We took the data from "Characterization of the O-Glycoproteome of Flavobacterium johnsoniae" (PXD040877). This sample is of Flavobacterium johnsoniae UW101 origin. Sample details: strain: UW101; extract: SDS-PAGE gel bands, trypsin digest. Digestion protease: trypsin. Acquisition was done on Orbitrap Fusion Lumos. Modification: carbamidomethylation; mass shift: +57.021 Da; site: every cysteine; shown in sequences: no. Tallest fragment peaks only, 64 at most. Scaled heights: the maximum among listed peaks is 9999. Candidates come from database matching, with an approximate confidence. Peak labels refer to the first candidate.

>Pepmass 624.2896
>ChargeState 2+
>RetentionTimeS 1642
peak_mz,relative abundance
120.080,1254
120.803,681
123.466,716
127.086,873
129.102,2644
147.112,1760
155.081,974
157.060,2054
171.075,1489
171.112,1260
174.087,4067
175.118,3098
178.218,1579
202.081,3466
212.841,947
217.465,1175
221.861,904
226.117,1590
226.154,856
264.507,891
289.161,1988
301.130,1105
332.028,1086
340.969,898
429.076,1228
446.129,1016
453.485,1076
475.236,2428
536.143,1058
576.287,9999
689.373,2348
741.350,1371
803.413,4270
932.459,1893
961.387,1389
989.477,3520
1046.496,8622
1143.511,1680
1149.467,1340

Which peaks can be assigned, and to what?
* 175.12 = y1
* 289.16 = y2
* 475.24 = y3
* 576.29 = y4
* 689.37 = y5
* 803.41 = y6
* 932.46 = y7
* 989.48 = y8
* 1046.50 = y9
* 202.08 = b2
* 174.09 = a2
* 301.13 = int. WN

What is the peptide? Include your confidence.
NSGGENITWNR
How sure: 0.99

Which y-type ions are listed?
y1, y2, y3, y4, y5, y6, y7, y8 and y9.

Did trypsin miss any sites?
Zero missed sites.